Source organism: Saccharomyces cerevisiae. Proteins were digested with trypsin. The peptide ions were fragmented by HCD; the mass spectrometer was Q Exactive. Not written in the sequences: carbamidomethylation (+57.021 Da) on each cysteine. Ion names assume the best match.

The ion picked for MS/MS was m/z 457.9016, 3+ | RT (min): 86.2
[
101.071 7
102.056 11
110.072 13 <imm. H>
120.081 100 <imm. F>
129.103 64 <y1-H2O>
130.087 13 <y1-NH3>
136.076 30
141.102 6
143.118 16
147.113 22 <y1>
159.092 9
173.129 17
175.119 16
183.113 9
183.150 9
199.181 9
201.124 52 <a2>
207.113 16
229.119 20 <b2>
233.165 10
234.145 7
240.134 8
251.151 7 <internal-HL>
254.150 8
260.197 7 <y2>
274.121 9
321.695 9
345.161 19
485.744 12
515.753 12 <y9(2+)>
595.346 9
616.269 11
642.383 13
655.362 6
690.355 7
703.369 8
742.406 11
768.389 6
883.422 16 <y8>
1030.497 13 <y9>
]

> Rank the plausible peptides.
LDIFDDNAAHLK, high

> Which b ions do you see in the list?
b2.

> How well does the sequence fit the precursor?
A theoretical m/z of 457.9016 puts the error at 0.0 ppm.

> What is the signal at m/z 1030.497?
That's y9 at m/z 1030.497, in other words the last 9 residues (FDDNAAHLK), charge 1+.